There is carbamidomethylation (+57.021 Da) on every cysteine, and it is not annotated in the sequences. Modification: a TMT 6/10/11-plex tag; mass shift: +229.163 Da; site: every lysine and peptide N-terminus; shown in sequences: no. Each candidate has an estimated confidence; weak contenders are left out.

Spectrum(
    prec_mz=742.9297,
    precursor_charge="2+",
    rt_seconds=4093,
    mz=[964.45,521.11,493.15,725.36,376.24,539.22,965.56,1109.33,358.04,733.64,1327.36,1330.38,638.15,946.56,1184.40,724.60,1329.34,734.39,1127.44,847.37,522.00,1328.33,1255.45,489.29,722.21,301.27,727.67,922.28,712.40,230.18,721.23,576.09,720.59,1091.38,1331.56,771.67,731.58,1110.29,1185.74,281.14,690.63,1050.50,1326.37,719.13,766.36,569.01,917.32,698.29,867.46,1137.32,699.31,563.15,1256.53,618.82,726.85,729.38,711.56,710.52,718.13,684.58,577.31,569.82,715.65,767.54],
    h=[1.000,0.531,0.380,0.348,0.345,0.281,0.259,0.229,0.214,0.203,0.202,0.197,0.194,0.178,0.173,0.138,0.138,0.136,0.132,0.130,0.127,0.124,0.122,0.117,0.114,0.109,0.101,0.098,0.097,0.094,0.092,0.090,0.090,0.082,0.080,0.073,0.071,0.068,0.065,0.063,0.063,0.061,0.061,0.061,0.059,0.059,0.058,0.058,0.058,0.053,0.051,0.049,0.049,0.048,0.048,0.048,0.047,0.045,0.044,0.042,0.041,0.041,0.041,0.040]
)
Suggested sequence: AGYPTQVYK, probability 99%
Chemical formula: C64[13C]8H111N13[15N]2O18
Monoisotopic mass: 1483.8441 Da
Peak labels:
964.45,y6
521.11,b3
493.15,a3
376.24,y1
539.22,y2
965.56,y6 13C
1109.33,b8
358.04,b2
733.64,prec-H2O++
638.15,y3
946.56,b7 or y6-H2O
1184.40,y8
1127.44,y7
847.37,b6
522.00,b3 13C
301.27,b1
1091.38,b8-H2O
1110.29,b8 13C
719.13,b5
766.36,y4
867.46,y5

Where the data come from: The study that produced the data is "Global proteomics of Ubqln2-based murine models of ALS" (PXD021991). Species in the dataset: Homo sapiens and Mus musculus. The study asks how loss or mutation of the proteasome shuttle UBQLN2, linked to familial ALS/FTD, changes the proteome of mouse neural tissue. This dataset is one TMT10-plex of hippocampus from Ubqln2 knockout and wild-type littermate male mice. It was split into 12 high-pH reversed-phase fractions, each analysed by SPS-MS3. Sample details: material: hippocampus; tmt channels: Ubqln2 knockout and wild type littermates mixed; method: TMT10-plex SPS-MS3, Orbitrap Fusion; fraction: 11. Digestion protease: trypsin. The data were collected using CID fragmentation. Low-resolution MS/MS; allow 0.5 m/z on fragment masses.